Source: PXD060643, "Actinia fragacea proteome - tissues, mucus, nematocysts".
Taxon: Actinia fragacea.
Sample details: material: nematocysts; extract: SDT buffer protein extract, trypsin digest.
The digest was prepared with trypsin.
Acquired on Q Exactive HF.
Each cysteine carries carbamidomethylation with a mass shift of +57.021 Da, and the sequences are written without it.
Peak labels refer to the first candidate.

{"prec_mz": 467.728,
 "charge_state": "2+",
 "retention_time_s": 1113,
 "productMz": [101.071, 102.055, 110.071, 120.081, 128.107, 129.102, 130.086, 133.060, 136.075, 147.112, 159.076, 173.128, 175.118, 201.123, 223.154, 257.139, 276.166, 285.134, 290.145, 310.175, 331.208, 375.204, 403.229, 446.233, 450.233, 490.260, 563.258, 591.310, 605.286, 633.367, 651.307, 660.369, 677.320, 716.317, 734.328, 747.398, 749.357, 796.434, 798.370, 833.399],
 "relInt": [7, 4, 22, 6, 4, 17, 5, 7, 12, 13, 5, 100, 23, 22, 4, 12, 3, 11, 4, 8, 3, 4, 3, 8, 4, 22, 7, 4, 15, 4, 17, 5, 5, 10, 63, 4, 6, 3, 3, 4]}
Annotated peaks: {"y1": 175.118, "y2": 290.145, "y3": 403.229, "y4": 490.260, "y5": 605.286, "y6": 734.328, "y7": 833.399, "b2": 201.123, "y6-H2O": 716.317, "a2": 173.128, "Imm-E": 102.055}
Putative IDs:
#1 TVEDSLDR [0.99]
Share of listed intensity explained: 56%
Cleavages seen: 7 of 7
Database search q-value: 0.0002